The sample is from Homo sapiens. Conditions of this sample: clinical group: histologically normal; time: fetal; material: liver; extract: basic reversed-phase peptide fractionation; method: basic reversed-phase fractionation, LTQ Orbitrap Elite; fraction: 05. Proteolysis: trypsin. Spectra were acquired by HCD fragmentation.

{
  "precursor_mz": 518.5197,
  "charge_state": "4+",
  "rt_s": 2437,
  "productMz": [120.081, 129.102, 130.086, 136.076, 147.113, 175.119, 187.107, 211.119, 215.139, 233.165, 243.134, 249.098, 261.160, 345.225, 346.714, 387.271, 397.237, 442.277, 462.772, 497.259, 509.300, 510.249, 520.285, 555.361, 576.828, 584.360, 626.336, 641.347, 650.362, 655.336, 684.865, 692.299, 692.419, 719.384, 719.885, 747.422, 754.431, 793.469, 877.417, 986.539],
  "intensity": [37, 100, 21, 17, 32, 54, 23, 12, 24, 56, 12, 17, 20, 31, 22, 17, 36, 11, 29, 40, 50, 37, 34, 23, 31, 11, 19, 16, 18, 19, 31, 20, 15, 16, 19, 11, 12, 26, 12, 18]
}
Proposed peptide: FLADQQSEIDGLKGRHEK (confidence 0.99)
Modifications: none; Molecular formula: C89H143N27O30; Theoretical neutral mass: 2070.0494 Da; Share of listed intensity explained: 42%; Backbone bonds with an ion: 9 of 17; From protein: Nucleoprotein TPR (TPR, P12270); Protein positions: 28-45; Protein's organism: Homo sapiens; Neutral mass: 2070.050 Da
Peaks accounted for:
mz,ion
147.11,y_1
626.34,y_5
754.43,y_6
462.77,y_8++
520.29,y_9++
576.83,y_10++
641.35,y_11++
684.87,y_12++
261.16,b_2
129.10,y_1-H2O
130.09,y_1-NH3
233.17,a_2
120.08,Imm-F